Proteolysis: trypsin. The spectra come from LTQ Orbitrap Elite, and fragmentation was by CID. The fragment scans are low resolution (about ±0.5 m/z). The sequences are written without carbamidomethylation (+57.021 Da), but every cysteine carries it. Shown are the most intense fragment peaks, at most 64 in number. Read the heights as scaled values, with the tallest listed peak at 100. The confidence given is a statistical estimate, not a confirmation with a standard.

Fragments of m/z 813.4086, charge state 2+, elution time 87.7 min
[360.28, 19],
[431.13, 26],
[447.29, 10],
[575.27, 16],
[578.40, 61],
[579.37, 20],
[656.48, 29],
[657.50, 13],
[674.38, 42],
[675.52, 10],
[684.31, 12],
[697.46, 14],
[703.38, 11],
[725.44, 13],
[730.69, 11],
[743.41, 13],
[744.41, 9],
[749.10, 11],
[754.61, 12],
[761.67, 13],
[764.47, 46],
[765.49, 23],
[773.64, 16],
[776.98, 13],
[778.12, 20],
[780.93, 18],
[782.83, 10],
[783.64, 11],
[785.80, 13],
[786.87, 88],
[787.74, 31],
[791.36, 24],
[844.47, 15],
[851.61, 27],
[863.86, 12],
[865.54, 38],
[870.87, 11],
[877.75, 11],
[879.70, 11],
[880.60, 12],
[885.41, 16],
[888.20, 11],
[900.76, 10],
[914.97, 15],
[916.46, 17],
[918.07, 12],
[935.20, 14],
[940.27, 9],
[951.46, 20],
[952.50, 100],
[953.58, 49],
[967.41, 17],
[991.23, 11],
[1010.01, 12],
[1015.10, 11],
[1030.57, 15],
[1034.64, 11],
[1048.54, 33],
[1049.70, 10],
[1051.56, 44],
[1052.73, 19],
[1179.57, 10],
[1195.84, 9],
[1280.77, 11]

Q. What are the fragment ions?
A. 360.28 is y3, 431.13 is y4, 447.29 is b4, 575.27 is b5, 578.40 is y5, 579.37 is y5 iso1, 674.38 is b6, 675.52 is b6 iso1, 697.46 is y12²⁺, 743.41 is b7-H2O, 764.47 is y6, 765.49 is y6 iso1, 844.47 is b8-H2O, 865.54 is y7, 952.50 is y8, 953.58 is y8 iso1, 1030.57 is b9-H2O, 1048.54 is b9, 1049.70 is b9 iso1, 1051.56 is y9, 1052.73 is y9 iso1, 1179.57 is y10, 1280.77 is y11

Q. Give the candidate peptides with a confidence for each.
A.
1) MTLTQVSTWFANAR, probability 0.99

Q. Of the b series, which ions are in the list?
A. b4, b5, b6 and b9.